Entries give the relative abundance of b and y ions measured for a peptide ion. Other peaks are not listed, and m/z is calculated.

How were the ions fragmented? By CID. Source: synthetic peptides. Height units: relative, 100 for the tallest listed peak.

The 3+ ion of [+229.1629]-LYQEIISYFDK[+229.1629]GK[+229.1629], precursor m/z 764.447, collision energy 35
343.2543	24	b1
376.2757	11	y1
395.7812	100	y3 2+
433.2972	17	y2
453.2946	7	y4 2+
506.3176	19	b2
526.8289	10	y5 2+
608.3605	18	y6 2+
634.3762	35	b3
651.8765	38	y7 2+
708.4186	27	y8 2+
790.5551	24	y3
829.4819	21	y10 2+
876.5028	37	b5
893.5112	29	y11 2+
905.5820	13	y4
930.0214	23	b11 2+
958.5321	11	b12 2+
975.0428	85	y12 2+
989.5869	28	b6
1052.6505	17	y5
1076.6189	10	b7
1215.7137	8	y6
1239.6823	1	b8
1302.7458	16	y7
1386.7506	3	b9
1415.8298	5	y8
1501.7776	31	b10
1528.9139	1	y9

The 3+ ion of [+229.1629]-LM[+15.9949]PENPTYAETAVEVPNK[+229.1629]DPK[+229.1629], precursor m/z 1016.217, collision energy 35
343.2543	4	b1
376.2757	47	y1
473.3285	83	y2
490.2897	7	b2
530.3318	2	y5 2+
578.8582	10	y6 2+
587.3424	18	b3
588.3555	15	y3
628.3923	12	y7 2+
692.9136	3	y8 2+
716.3850	7	b4
742.4479	7	y9 2+
777.9664	2	y10 2+
828.4902	7	y11 2+
830.4280	10	b5
893.0115	4	y12 2+
927.4807	4	b6
928.5301	7	y13 2+
945.6133	4	y4
1028.5284	2	b7
1059.6562	3	y5
1060.5856	4	y15 2+
1109.1119	2	y16 2+
1156.7090	35	y6
1166.1334	1	y17 2+
1191.5917	4	b8
1230.1483	4	b18 2+
1230.6548	6	y18 2+
1255.7775	42	y7
1262.6288	3	b9
1279.1812	16	y19 2+
1287.6617	100	b19 2+
1352.6989	2	y20 2+
1384.8201	6	y8
1391.6714	3	b10
1483.8884	3	y9
1492.7191	1	b11
1563.7562	2	b12
1655.9733	1	y11
1662.8246	2	b13
1791.8672	2	b14
1890.9357	3	b15

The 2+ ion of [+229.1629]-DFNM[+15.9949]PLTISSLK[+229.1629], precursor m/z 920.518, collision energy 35
345.1971	25	b1
376.2757	57	y1
489.3598	23	y2
492.2656	14	b2
544.3499	3	y8 2+
576.3918	22	y3
606.3085	38	b3
617.8676	3	y9 2+
663.4238	71	y4
674.8890	5	y10 2+
748.4232	3	y11 2+
753.3439	43	b4
776.5079	26	y5
850.3967	3	b5
877.5556	45	y6
963.4807	14	b6
990.6396	6	y7
1064.5284	14	b7
1087.6924	100	y8
1177.6124	22	b8
1234.7278	11	y9
1264.6445	9	b9
1348.7708	11	y10
1351.6765	3	b10
1464.7606	14	b11
1495.8391	11	y11

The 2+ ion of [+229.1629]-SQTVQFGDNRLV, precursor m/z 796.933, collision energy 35
317.2022	4	b1
445.2608	7	b2
501.3144	75	y4
546.3085	14	b3
638.8359	14	y11 2+
645.3769	86	b4
673.3628	18	y6
681.8518	50	b10 2+
738.3939	89	b11 2+
773.4355	29	b5
820.4312	11	y7
920.5039	14	b6
948.4897	7	y8
977.5254	4	b7
1047.5582	7	y9
1092.5522	100	b8
1148.6058	7	y10

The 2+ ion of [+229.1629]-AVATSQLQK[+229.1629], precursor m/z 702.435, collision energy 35
301.2073	57	b1
373.2421	3	y4 2+
376.2757	70	y1
400.2757	60	b2
416.7581	2	y5 2+
467.2820	5	y6 2+
471.3128	56	b3
502.8005	8	y7 2+
504.3343	54	y2
552.3347	5	y8 2+
572.3605	49	b4
617.4184	65	y3
659.3926	60	b5
745.4769	33	y4
787.4511	38	b6
832.5090	49	y5
900.5352	48	b7
933.5566	70	y6
1004.5938	100	y7
1028.5938	40	b8
1103.6622	56	y8

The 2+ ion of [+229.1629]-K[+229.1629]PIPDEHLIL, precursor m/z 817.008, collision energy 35
495.3289	1	y4
505.3260	17	b5 2+
569.8472	5	b6 2+
587.4281	11	b1
624.3715	14	y5
638.3767	44	b7 2+
694.9188	100	b8 2+
751.4608	78	b9 2+
797.5649	8	b3
836.4512	3	y7
1009.6447	14	b5
1046.5880	4	y9
1138.6873	5	b6

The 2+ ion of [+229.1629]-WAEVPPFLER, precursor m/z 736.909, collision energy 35
416.2495	26	b1
417.2456	4	y3
487.2866	17	b2
564.3140	2	y4
616.3292	82	b3
661.3668	5	y5
715.3976	100	b4
758.4196	76	y6
812.4504	3	b5
857.4880	40	y7
986.5306	23	y8
1056.5715	8	b7
1057.5676	53	y9
1169.6556	3	b8
1298.6982	13	b9

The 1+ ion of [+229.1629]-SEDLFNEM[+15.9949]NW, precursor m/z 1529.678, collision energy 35
446.2448	6	b2
561.2718	69	b3
674.3558	29	b4
821.4243	52	b5
935.4672	49	b6
969.4135	5	y7
1064.5098	100	b7
1084.4404	1	y8
1211.5452	29	b8
1213.4830	1	y9
1325.5881	59	b9

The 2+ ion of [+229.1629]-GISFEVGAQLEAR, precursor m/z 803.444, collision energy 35
246.1561	25	y2
287.1917	14	b1
344.1928	4	y6 2+
372.7036	18	y7 2+
375.1987	5	y3
400.2757	24	b2
486.7591	4	y9 2+
487.3078	23	b3
488.2827	10	y4
560.2933	2	y10 2+
616.3413	20	y5
634.3762	22	b4
660.3513	5	y12 2+
687.3784	7	y6
744.3999	53	y7
763.4188	100	b5
843.4683	54	y8
862.4872	40	b6
919.5087	20	b7
972.5109	33	y9
990.5458	24	b8
1118.6044	29	b9
1119.5793	39	y10
1206.6113	42	y11
1231.6884	24	b10
1319.6954	14	y12
1360.7310	51	b11
1431.7681	22	b12

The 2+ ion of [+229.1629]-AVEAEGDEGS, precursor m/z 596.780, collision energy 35
292.1139	11	y3
301.2073	8	b1
400.2757	30	b2
407.1409	5	y4
464.1623	34	y5
529.3184	84	b3
600.3555	17	b4
664.2421	22	y7
729.3980	100	b5
786.4195	36	b6
793.2846	16	y8
892.3530	3	y9
901.4465	64	b7
1030.4890	77	b8

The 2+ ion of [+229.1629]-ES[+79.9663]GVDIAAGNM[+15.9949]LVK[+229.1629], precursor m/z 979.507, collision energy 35
359.2128	17	b1
376.2757	96	y1
475.3441	24	y2
489.2862	16	y7 2+
524.8047	3	y8 2+
526.2112	13	b2
581.3468	5	y9 2+
583.2326	8	b3
588.4282	21	y3
638.8602	8	y10 2+
682.3010	29	b4
688.3945	21	y11 2+
716.9052	29	y12 2+
735.4636	24	y4
797.3280	79	b5
800.4044	13	y13 2+
849.5065	30	y5
906.5280	84	y6
910.4120	100	b6
981.4492	9	b7
1048.6022	58	y8
1052.4863	33	b8
1109.5077	14	b9
1161.6863	82	y9
1223.5507	18	b10
1276.7133	32	y10
1370.5861	16	b11
1375.7816	11	y11
1432.8031	30	y12
1483.6702	11	b12
1582.7385	38	b13
1599.8015	8	y13